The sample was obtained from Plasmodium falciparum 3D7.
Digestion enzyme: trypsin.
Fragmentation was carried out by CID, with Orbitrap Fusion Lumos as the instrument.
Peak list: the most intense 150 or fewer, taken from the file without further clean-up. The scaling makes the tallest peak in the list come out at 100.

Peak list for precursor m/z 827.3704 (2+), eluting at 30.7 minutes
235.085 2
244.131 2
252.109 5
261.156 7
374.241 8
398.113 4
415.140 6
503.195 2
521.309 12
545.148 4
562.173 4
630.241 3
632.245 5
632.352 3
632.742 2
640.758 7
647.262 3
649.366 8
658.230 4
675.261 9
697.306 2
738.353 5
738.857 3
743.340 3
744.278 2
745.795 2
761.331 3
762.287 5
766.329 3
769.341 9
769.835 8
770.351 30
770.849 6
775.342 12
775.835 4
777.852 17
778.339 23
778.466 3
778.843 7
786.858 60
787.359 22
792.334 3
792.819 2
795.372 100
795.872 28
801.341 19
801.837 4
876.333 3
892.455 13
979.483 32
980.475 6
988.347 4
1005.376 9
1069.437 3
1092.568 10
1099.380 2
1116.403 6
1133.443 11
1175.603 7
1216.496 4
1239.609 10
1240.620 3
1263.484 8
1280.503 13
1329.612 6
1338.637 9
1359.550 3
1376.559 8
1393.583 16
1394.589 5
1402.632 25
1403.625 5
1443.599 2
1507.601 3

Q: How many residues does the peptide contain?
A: The peptide is 13 residues long.

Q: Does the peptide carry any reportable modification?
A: Yes; dioxidation on M3 and oxidation on M4.

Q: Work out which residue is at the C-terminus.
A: It is lysine (K).

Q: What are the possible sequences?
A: NHM[Dioxidation]M[Oxidation]LSNEQFINK [90%]

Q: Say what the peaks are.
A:
* 261.16 = y2
* 374.24 = y3
* 521.31 = y4
* 649.37 = y5
* 892.46 = y7
* 979.48 = y8
* 1092.57 = y9
* 1239.61 = y10
* 1402.63 = y11
* 770.35 = y12^2
* 252.11 = b2
* 415.14 = b3
* 562.17 = b4
* 675.26 = b5
* 762.29 = b6
* 876.33 = b7
* 1005.38 = b8
* 503.20 = b8^2
* 1133.44 = b9
* 1280.50 = b10
* 640.76 = b10^2
* 1393.58 = b11
* 697.31 = b11^2
* 244.13 = y2-NH3
* 1175.60 = y10-CH4SO
* 1338.64 = y11-CH4SO
* 738.35 = y12-CH4SO^2
* 235.09 = b2-NH3
* 398.11 = b3-NH3
* 545.15 = b4-NH3
* 658.23 = b5-NH3
* 744.28 = b6-H2O
* 988.35 = b8-NH3
* 1069.44 = b9-CH4SO
* 1116.40 = b9-NH3
* 1263.48 = b10-NH3
* 632.25 = b10-NH3^2
* 1376.56 = b11-NH3
* 745.80 = b12-NH3^2
* 647.26 = a5
* 795.37 = p-CH4SO^2
* 632.74 = b10-NH3^2 13C
* 738.86 = y12-CH4SO^2 13C
* 770.85 = y12^2 13C
* 795.87 = p-CH4SO^2 13C
* 1240.62 = y10 13C
* 1394.59 = b11 13C
* 1403.63 = y11 13C

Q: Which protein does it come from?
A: Merozoite surface protein MSA180 (PF3D7_1014100, Q8IJQ4), residues 1221 to 1233.